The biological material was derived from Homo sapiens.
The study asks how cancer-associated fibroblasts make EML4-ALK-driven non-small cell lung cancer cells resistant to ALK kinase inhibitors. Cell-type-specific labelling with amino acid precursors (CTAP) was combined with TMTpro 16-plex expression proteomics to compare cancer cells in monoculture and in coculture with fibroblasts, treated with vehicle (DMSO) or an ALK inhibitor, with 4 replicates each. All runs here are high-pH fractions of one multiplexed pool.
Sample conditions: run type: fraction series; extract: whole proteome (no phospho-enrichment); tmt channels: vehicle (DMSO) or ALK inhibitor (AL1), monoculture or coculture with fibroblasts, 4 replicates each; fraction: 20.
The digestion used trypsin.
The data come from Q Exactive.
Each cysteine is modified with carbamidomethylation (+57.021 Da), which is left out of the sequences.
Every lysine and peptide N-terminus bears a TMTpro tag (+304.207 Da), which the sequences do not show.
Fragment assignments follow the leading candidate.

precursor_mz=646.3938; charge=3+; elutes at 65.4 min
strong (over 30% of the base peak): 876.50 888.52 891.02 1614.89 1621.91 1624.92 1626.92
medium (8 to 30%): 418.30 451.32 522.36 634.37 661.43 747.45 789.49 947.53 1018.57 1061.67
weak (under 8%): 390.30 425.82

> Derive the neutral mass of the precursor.
Applying (m/z − 1.00728) × 3 yields 1936.160 Da.

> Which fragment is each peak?
390.30 -> a1, 418.30 -> b1, 451.32 -> y1, 522.36 -> y2, 634.37 -> b3, 661.43 -> y3-17, 747.45 -> b4, 789.49 -> y4-17, 876.50 -> b5, 947.53 -> b6, 1018.57 -> b7, 1061.67 -> y7

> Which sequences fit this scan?
LSELEAALQRAK [secure, 99%]

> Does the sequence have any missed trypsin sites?
Missed cleavages: 1; C-terminal to R10.

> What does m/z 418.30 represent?
It is b1 at m/z 418.30: the first residue (L), charge 1+.

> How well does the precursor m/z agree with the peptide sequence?
The m/z should be 646.3940 in theory, so the error is -0.4 ppm.